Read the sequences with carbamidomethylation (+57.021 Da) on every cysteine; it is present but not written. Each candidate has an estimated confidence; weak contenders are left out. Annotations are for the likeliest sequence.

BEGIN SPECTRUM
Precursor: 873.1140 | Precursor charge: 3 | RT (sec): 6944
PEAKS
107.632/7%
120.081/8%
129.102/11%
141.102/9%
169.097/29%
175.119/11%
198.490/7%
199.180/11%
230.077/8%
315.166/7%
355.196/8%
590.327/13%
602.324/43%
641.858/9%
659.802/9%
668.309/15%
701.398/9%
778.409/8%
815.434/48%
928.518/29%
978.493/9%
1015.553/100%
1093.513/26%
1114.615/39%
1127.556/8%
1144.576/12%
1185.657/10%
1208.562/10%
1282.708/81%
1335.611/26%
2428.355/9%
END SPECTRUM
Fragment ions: 120.081 (imm(F)); 141.102 (internal-PA-CO); 169.097 (internal-PA); 175.119 (y1); 230.077 (internal-DN); 315.166 (internal-SQV); 355.196 (internal-PAVS); 590.327 (b5); 602.324 (y5); 641.858 (y12^2+); 659.802 (b12-NH3^2+); 668.309 (b12^2+); 701.398 (y6); 778.409 (b7); 815.434 (y7); 928.518 (y8); 978.493 (b9); 1015.553 (y9); 1093.513 (b10); 1114.615 (y10); 1185.657 (y11); 1282.708 (y12); 1335.611 (b12)
Suggested sequence: KSQVFSTAEDNQPAVSINVLQGER, probability 99%
Modifications: none; Calculated mass: 2616.3144 Da; Mass error: +2.2 ppm; Bond coverage: 13 of 23; Order not shown by the fragments: K1-F5, S6-T7, A8-E9, N11-Q12, L20-E23

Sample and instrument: Proteins extracted in Laemmli buffer with DTT, sonication, 95 °C, then urea; SDS-PAGE in-gel tryptic digest; label-free nanoLC-MS/MS on C18 with Q Exactive HF, data-dependent top-20 HCD; X!Tandem search against metagenomes. Sample conditions: organism: microbial mat metagenome (Epsilon- and Gammaproteobacteria); material: filamentous microbial biofilm; setting: shallow-water marine gas vent, about 3 m depth; extract: total protein, Laemmli buffer and urea, in-gel trypsin digest; method: label-free nanoLC-MS/MS, C18, Q Exactive HF, data-dependent acquisition. Digestion: trypsin.